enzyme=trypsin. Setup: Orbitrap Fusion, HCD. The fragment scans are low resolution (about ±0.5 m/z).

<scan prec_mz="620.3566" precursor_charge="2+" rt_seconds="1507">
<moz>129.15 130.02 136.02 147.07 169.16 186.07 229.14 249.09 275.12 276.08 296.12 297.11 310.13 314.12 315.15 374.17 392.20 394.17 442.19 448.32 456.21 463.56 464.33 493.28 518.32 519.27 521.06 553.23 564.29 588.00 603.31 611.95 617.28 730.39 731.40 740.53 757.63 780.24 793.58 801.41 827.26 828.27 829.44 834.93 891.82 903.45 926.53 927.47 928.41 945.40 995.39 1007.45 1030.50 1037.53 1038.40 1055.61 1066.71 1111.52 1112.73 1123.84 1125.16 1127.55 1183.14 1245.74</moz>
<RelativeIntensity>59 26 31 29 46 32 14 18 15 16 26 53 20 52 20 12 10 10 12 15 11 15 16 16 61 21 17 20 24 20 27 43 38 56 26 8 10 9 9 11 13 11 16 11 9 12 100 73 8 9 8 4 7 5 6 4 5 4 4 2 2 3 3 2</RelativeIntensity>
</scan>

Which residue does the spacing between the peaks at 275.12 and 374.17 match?
The gap amounts to 99.05; the matching residue is valine (V) at residue mass 99.07.

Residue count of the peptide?
Its length is 12 residues.

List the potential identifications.
QGQPVLVSGVQK, very strong, 99%

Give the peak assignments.
129.15,y1-H2O
147.07,y1
186.07,b2
275.12,y2
296.12,b3-H2O
297.11,b3-NH3
314.12,b3
374.17,y3
394.17,b4-NH3
493.28,b5-NH3
518.32,y5
519.27,y5 isotope
617.28,y6
730.39,y7
731.40,y7 isotope
829.44,y8
926.53,y9
927.47,y9 isotope
1037.53,y10-NH3
1111.52,y11

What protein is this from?
Lysine-specific demethylase (kdm3b.L, A0A1L8GY40), residues 1342 to 1353 (not unique: other genes encoding it, 1).

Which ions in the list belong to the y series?
y1, y2, y3, y5, y6, y7, y8, y9 and y11.

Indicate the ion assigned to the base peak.
The peak at m/z 926.53 is y9: the last 9 residues (PVLVSGVQK), charge 1+.